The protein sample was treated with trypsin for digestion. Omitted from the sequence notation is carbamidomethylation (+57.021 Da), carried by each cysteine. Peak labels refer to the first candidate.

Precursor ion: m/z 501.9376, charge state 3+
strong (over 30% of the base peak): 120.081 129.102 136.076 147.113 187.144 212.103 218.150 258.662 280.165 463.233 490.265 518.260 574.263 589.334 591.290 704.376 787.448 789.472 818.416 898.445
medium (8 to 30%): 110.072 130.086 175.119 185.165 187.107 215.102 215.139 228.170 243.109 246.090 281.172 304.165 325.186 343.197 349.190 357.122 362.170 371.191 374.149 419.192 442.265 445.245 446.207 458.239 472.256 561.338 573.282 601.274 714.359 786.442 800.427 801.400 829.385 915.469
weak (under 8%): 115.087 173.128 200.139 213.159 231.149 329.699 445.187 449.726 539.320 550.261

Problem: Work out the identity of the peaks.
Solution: y1 (147.113); y2 (218.150); y3 (349.190); y4 (463.233); y5 (591.290); y6 (704.376); y7 (818.416); y8 (915.469); y8++ (458.239); b2 (228.170); b3 (343.197); b4 (442.265); b5 (589.334); b7 (800.427); y1-H2O (129.102); y1-NH3 (130.086); y2-H2O (200.139); y4-NH3 (446.207); y5-NH3 (574.263); y8-NH3 (898.445); y8-NH3++ (449.726); b3-H2O (325.186); a5 (561.338); int DV-CO (187.107); int PN (212.103); int DV (215.102); int QN (243.109); int NM (246.090); int DVF (362.170); int QNM (374.149); int QNMA (445.187); int FPNI (472.256); int KDVF (490.265); imm. F (120.081)

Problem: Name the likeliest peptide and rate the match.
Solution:
  VKDVFPNIQNMAK: near certain, 99%